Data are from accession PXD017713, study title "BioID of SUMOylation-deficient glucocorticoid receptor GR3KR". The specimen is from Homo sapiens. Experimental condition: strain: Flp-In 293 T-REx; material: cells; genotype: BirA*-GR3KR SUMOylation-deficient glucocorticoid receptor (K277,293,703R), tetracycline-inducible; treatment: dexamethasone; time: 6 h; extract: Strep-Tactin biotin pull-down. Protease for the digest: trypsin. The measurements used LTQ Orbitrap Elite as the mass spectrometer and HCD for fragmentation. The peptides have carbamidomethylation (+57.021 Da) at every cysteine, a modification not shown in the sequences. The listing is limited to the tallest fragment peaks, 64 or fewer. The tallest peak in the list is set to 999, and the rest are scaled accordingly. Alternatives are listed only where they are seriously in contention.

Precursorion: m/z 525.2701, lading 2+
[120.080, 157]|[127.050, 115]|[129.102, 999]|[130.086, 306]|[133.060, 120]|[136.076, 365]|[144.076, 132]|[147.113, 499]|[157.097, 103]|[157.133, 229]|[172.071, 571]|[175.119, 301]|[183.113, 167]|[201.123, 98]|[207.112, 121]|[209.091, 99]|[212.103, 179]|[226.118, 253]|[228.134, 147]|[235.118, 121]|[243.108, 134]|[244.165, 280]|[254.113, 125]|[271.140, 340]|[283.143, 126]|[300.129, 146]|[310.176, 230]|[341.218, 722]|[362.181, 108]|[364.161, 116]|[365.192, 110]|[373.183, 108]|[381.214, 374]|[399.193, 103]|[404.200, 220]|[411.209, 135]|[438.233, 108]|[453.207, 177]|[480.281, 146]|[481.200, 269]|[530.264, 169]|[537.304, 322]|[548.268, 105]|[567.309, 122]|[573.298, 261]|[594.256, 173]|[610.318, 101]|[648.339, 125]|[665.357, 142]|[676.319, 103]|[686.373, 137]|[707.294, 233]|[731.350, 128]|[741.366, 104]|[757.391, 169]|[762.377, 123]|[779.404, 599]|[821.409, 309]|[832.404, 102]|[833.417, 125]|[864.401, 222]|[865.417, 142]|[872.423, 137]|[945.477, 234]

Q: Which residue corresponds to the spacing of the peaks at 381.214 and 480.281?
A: Taking the difference yields 99.067, in agreement with valine (V), residue mass 99.068.

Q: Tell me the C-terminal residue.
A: Lysine, i.e. K.

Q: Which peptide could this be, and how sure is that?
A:
#1 NGVNQGVAYK [very strong]

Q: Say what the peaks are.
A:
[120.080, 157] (unknown)|[127.050, 115] (unknown)|[129.102, 999] (y1-H2O)|[130.086, 306] (y1-NH3)|[133.060, 120] (unknown)|[136.076, 365] (Y immonium)|[144.076, 132] (a2)|[147.113, 499] (y1)|[157.097, 103] (unknown)|[157.133, 229] (unknown)|[172.071, 571] (b2)|[175.119, 301] (unknown)|[183.113, 167] (unknown)|[201.123, 98] (unknown)|[207.112, 121] (unknown)|[209.091, 99] (unknown)|[212.103, 179] (unknown)|[226.118, 253] (unknown)|[228.134, 147] (int(GVA))|[235.118, 121] (unknown)|[243.108, 134] (unknown)|[244.165, 280] (unknown)|[254.113, 125] (b3-NH3)|[271.140, 340] (b3)|[283.143, 126] (unknown)|[300.129, 146] (int(NQG))|[310.176, 230] (y2)|[341.218, 722] (unknown)|[362.181, 108] (unknown)|[364.161, 116] (unknown)|[365.192, 110] (unknown)|[373.183, 108] (unknown)|[381.214, 374] (y3)|[399.193, 103] (unknown)|[404.200, 220] (unknown)|[411.209, 135] (unknown)|[438.233, 108] (unknown)|[453.207, 177] (unknown)|[480.281, 146] (y4)|[481.200, 269] (unknown)|[530.264, 169] (unknown)|[537.304, 322] (y5)|[548.268, 105] (unknown)|[567.309, 122] (unknown)|[573.298, 261] (unknown)|[594.256, 173] (unknown)|[610.318, 101] (unknown)|[648.339, 125] (y6-NH3)|[665.357, 142] (y6)|[676.319, 103] (unknown)|[686.373, 137] (unknown)|[707.294, 233] (unknown)|[731.350, 128] (unknown)|[741.366, 104] (unknown)|[757.391, 169] (unknown)|[762.377, 123] (y7-NH3)|[779.404, 599] (y7)|[821.409, 309] (unknown)|[832.404, 102] (unknown)|[833.417, 125] (unknown)|[864.401, 222] (unknown)|[865.417, 142] (unknown)|[872.423, 137] (unknown)|[945.477, 234] (unknown)

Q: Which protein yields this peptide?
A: Set1/Ash2 histone methyltransferase complex subunit ASH2 (ASH2L, Q9UBL3), residues 546 to 555.

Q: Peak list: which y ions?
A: y1, y2, y3, y4, y5, y6 and y7.

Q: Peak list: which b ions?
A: b2 and b3.

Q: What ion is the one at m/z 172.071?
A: m/z 172.071 represents b2, namely the first 2 residues (NG), charge 1+.